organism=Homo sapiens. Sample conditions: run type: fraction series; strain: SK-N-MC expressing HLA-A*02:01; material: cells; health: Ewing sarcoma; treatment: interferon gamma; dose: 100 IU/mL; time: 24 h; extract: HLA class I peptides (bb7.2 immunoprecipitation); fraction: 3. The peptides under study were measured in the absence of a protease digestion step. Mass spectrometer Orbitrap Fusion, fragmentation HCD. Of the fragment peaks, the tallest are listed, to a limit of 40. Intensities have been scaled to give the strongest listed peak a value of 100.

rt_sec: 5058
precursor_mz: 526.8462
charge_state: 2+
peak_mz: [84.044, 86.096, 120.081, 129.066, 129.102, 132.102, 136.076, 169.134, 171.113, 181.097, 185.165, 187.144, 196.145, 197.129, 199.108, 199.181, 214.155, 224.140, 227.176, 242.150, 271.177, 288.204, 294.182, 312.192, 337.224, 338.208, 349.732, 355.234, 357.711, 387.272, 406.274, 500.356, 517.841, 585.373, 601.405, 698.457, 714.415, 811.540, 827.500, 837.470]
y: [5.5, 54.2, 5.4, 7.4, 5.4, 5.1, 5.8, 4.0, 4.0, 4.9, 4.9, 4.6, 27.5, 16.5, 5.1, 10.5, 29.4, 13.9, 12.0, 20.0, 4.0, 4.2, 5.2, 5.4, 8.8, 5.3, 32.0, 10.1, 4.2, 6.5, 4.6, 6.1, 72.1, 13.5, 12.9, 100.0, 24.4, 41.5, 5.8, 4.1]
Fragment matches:
mz,ion
698.457,y6+
517.841,prec-H2O++
86.096,imm L/I
811.540,y7+
349.732,y6++
214.155,a2+
242.150,b2+
224.140,b2-H2O+
601.405,y5+
227.176,internal IL
199.181,internal IL-CO
355.234,b3+
337.224,b3-H2O+
387.272,y3+
500.356,y4+
84.044,imm Q-NH3
312.192,internal LPT
338.208,b3-NH3+
294.182,internal LPT-H2O
132.102,y1+
199.108,internal PT
181.097,internal PT-H2O
406.274,y7++
288.204,y2+
271.177,y2-NH3+
171.113,internal PT-CO
Top candidate: QILPTLVRL [almost certain]
Precursor mass error: +2.4 ppm
Share of listed intensity explained: 78%
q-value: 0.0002
Neutral mass: 1051.678 Da
Stretches of unproven order: Q1-I2